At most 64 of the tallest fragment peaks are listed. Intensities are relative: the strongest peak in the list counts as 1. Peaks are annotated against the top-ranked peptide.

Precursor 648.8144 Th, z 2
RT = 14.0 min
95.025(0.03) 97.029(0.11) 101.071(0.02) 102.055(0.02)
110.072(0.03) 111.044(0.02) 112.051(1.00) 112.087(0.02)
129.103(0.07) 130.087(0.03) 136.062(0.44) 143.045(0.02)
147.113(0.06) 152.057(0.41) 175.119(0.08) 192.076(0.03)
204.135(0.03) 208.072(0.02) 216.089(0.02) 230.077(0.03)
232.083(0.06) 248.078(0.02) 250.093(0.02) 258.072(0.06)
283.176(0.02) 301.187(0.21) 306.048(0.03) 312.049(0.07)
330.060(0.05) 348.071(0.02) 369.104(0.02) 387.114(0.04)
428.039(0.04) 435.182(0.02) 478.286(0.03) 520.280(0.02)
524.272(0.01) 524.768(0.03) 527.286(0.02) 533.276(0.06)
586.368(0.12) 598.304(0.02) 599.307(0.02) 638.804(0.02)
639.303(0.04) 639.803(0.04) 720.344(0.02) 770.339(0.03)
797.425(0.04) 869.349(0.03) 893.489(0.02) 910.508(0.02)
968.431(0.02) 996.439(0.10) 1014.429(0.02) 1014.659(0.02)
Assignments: 147.113 is y1+ +K, 204.135 is y2+ +G, 301.187 is y3+ +P, 527.286 is y5+ +PE, 797.425 is y7+ +NR, 910.508 is y8+ +L, 520.280 is y9++ +E, 143.045 is b2+ +(+27.99)-GG, 258.072 is b3+ +D, 387.114 is b4+ +E, 770.339 is b7+ +LNR, 996.439 is b9+ +PE, 129.103 is y1-H2O+, 130.087 is y1-NH3+, 283.176 is y3-H2O+, 893.489 is y8-NH3+, 369.104 is b4-H2O+, 230.077 is a3+, 639.803 is precursor-H2O++, 102.055 is imm(E), 112.087 is imm(R-NH3)
Ranked matches:
1. (+27.99)-GGDELNRPEPGK, more likely than not, 80%
Observed mass: 1295.614 Da

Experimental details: The specimen is from Caulobacter vibrioides NA1000. Sample conditions: strain: NA1000; material: cells; genotype: wild type; time: exponential phase; medium: PYE; extract: SCX fraction, IMAC phosphopeptide enrichment. Digest: trypsin. These are HCD spectra acquired on Q Exactive.